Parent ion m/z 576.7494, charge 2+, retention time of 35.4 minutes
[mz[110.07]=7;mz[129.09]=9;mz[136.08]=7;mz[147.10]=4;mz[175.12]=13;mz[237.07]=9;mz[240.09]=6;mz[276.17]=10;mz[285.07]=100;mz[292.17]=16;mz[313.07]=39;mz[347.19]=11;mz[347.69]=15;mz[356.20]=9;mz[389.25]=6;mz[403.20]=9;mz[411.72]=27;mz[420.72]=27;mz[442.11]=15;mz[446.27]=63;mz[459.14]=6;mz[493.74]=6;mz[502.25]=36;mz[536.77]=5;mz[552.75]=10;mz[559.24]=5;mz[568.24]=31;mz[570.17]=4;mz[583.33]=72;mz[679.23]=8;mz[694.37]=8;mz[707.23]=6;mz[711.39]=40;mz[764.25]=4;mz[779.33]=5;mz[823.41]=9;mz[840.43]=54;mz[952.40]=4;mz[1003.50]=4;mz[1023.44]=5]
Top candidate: C(mmts)YEQHGLTR
Confidence in the match: 0.99
Modifications: methylthio (MMTS) blocking on C1 | Intensity explained: 89% | Cleavages seen: 8 of 8 | Measured neutral mass: 1151.484 Da
Fragment matches: 110.07: imm H; 136.08: imm Y; 175.12: y1; 276.17: y2; 285.07: a2; 292.17: y5^2+; 313.07: b2; 347.19: y6-H2O^2+; 347.69: y6-NH3^2+; 356.20: y6^2+; 389.25: y3; 411.72: y7-H2O^2+; 420.72: y7^2+; 442.11: b3; 446.27: y4; 493.74: y8-NH3^2+; 502.25: y8^2+; 568.24: prec-NH3^2+; 570.17: b4; 583.33: y5; 679.23: a5; 694.37: y6-NH3; 707.23: b5; 711.39: y6; 764.25: b6; 823.41: y7-NH3; 840.43: y7; 1003.50: y8

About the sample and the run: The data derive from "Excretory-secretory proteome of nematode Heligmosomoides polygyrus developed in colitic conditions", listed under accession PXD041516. The sample was obtained from Heligmosomoides polygyrus bakeri. enzyme=trypsin. What were the spectra measured on? LTQ Orbitrap Elite.